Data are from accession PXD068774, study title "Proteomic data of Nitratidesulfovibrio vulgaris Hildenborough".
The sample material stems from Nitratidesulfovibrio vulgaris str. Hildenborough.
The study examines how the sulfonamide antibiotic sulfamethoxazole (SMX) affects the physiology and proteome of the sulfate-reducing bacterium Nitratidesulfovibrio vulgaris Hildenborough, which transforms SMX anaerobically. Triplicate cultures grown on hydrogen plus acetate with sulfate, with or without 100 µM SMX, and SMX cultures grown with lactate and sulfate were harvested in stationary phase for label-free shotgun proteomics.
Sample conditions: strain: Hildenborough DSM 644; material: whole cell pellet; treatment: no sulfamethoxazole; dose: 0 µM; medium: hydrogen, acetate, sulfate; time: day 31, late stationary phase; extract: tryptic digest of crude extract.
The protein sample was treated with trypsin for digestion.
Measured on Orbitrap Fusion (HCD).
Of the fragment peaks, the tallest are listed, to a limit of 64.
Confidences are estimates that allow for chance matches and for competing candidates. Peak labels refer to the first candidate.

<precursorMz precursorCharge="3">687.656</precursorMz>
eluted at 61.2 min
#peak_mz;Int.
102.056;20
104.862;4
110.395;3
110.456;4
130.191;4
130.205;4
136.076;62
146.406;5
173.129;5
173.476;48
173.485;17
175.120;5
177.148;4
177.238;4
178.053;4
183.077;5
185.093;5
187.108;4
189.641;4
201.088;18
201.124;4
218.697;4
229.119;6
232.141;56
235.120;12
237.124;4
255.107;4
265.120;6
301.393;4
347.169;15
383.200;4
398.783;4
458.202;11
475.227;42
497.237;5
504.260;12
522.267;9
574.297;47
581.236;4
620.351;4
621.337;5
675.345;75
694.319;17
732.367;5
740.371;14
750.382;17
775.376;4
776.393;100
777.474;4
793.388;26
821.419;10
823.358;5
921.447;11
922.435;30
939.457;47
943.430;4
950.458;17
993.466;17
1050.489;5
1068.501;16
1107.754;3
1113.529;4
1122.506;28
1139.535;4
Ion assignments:
  175.120 y1
  232.141 y2
  347.169 y3
  475.227 y4
  574.297 y5
  675.345 y6
  776.393 y7
  939.457 y8
  1068.501 y9
  1139.535 y10
  581.236 b6
  694.319 b7
  793.388 b8
  922.435 b9
  993.466 b10
  497.237 b10 2+
  1122.506 b11
  458.202 y4-NH3
  921.447 y8-H2O
  1050.489 y9-H2O
  775.376 b8-H2O
  173.129 int. SI-CO
  183.077 int. EA-H2O
  201.088 int. EA
  201.124 int. SI
  229.119 int. VE
  235.120 int. PH
  237.124 int. YT-CO
  265.120 int. YT
  522.267 int. PHSSI
  621.337 int. PHSSIV
  102.056 E immonium
  136.076 Y immonium
Sequences that fit:
1) GDPHSSIVEAEYTTVQDGR, 99%
Mods: none | Chemical formula: C86H133N25O34 | Monoisotopic mass: 2059.9447 Da | Explained intensity: 76% | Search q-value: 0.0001 | Source protein: Glyceraldehyde-3-phosphate dehydrogenase (gap-1, Q72EL3) | Position in protein: 290-308 | Observed mass: 2059.946 Da | Residues the ladder does not order: G1-S6